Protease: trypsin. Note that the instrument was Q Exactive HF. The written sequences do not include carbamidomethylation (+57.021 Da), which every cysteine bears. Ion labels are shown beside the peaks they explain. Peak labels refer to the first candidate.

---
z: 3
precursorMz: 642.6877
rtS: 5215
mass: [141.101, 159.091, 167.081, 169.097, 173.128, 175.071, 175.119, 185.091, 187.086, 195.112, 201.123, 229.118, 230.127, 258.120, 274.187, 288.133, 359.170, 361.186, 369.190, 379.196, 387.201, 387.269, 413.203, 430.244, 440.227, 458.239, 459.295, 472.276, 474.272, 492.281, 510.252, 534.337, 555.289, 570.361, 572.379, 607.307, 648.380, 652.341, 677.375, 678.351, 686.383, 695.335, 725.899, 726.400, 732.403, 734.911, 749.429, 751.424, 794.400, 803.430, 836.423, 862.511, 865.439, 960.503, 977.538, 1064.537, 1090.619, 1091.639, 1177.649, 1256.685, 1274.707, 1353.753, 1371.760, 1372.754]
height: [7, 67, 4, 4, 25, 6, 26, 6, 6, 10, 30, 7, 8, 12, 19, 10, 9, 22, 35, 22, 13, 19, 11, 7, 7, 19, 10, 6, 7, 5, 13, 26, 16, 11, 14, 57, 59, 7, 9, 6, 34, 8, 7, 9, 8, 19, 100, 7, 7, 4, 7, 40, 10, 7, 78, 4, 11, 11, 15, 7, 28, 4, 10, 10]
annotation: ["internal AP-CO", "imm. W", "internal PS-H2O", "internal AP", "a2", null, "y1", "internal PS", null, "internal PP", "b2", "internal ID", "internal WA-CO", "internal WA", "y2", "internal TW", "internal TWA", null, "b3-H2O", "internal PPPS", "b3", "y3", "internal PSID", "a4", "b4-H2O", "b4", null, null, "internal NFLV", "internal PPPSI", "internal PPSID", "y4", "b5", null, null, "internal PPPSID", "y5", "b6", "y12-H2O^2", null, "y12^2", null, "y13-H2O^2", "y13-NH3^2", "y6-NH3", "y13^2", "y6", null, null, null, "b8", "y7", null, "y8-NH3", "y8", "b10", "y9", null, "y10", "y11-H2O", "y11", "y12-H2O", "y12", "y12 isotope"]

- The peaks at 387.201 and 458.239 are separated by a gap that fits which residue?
  The residue mass of alanine (A) is 71.037, which matches the gap of 71.038.

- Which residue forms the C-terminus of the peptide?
  Arginine, symbol R.

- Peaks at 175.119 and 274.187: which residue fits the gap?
  The match is valine (V): gap 99.068, residue mass 99.068.

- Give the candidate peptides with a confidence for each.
  VTWAPPPSIDLTNFLVR [near certain, 99%]

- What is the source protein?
  Fibronectin (FN1, P02751), residues 1376 to 1392.

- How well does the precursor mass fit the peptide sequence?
  By calculation the m/z is 642.6876, which means an error of +0.1 ppm.